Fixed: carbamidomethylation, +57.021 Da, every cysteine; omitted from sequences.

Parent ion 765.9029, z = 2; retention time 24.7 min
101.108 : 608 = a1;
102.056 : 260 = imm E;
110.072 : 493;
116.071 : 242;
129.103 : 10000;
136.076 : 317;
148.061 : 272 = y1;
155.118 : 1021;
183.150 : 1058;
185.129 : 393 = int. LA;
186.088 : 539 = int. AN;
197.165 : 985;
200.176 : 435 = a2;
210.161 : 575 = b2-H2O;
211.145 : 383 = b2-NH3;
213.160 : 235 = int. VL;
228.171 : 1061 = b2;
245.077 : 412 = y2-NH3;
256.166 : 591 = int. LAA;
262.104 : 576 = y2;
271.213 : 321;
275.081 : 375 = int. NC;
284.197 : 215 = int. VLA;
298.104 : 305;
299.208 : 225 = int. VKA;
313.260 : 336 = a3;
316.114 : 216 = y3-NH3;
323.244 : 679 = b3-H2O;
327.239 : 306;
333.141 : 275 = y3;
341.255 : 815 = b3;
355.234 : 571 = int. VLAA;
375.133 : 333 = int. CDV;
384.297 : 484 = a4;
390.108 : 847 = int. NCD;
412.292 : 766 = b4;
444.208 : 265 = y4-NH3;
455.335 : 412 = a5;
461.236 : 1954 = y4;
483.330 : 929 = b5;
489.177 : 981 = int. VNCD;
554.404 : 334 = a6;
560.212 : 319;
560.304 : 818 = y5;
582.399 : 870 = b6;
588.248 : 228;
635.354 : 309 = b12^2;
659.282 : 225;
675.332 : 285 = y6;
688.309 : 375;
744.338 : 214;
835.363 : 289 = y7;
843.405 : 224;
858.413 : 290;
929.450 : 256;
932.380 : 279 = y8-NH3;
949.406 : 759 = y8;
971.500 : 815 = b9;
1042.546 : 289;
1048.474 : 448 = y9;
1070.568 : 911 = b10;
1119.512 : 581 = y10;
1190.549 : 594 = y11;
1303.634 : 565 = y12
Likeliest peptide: KVLAAVNCDVKANE
Estimated probability: 99%
PTMs: only the fixed ones; Formula: C64H111N19O22S; Calculated mass: 1529.7872 Da; Mass error: +2.7 ppm; Explained intensity: 59%; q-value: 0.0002; Precursor neutral mass: 1529.791 Da

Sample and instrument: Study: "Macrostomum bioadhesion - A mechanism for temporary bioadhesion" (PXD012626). Biological source: Macrostomum lignano. The sample: strain: DV1; material: tail tissue; extract: deglycosylated. For digestion, Lys-N was used. Fragmentation: HCD; instrument: Q Exactive.